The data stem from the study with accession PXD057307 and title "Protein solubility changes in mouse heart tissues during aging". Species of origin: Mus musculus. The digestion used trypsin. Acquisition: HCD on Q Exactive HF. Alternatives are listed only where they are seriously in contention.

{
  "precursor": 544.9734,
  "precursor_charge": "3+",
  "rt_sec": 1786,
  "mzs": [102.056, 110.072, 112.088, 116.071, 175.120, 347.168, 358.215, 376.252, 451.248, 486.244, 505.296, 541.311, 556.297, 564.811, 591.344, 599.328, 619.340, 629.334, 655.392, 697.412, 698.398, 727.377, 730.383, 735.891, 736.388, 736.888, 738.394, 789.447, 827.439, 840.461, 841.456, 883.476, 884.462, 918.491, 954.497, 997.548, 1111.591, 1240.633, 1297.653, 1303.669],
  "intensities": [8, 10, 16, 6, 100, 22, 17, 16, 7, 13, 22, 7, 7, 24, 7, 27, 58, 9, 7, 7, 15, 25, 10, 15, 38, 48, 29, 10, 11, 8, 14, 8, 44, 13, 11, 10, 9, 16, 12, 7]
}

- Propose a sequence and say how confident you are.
  * [+304.2071]-AENLGEVLRGDR | 99%

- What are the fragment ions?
  102.056,imm E
112.088,imm R-NH3
175.120,y1
347.168,y3
358.215,y6++
376.252,b1
451.248,y8++
486.244,y4-NH3
505.296,b2
556.297,y10-NH3++
564.811,y10++
591.344,a3
599.328,y5-NH3
619.340,b3
629.334,y11++
697.412,y6-H2O
698.398,y6-NH3
789.447,b5
827.439,y7-NH3
883.476,y8-H2O
884.462,y8-NH3
918.491,b6
997.548,y9-NH3
1111.591,y10-NH3
1240.633,y11-NH3

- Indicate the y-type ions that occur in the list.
  y1, y3, y6, y8, y10 and y11.